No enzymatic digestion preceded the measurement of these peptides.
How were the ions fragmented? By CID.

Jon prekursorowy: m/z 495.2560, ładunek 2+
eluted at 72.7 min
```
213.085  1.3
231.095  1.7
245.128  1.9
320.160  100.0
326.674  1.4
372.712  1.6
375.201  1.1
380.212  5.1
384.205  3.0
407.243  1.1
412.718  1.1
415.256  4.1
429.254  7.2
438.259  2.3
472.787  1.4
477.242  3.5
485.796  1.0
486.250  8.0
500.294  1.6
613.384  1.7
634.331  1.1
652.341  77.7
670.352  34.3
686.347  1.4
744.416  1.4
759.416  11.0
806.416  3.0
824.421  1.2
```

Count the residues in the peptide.
Residues: 9.

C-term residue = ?
Phenylalanine, symbol F.

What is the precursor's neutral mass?
Applying (m/z − 1.00728) × 2 yields 988.497 Da.

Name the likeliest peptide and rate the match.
{"ETPRSVPGF": "almost certain"}

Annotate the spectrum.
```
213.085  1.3 b2-H2O+
231.095  1.7 b2+
245.128  1.9 ?
320.160  100.0 y3+
326.674  1.4 b6-H2O++
372.712  1.6 ?
375.201  1.1 b7-H2O++
380.212  5.1 y7++
384.205  3.0 b7++
407.243  1.1 ?
412.718  1.1 b8++
415.256  4.1 ?
429.254  7.2 ?
438.259  2.3 ?
472.787  1.4 ?
477.242  3.5 ?
485.796  1.0 ?
486.250  8.0 prec-H2O++
500.294  1.6 ?
613.384  1.7 ?
634.331  1.1 ?
652.341  77.7 b6-H2O+
670.352  34.3 b6+
686.347  1.4 ?
744.416  1.4 ?
759.416  11.0 y7+
806.416  3.0 b8-H2O+
824.421  1.2 b8+
```

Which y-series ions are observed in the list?
y3 and y7.

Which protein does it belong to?
DNA-directed RNA polymerase I subunit RPA1 (POLR1A, O95602), residues 719 to 727.

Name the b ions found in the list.
b2, b6, b7 and b8.

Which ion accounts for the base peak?
The peak at m/z 320.160 belongs to y3+, i.e. the last 3 residues (PGF), charge 1+.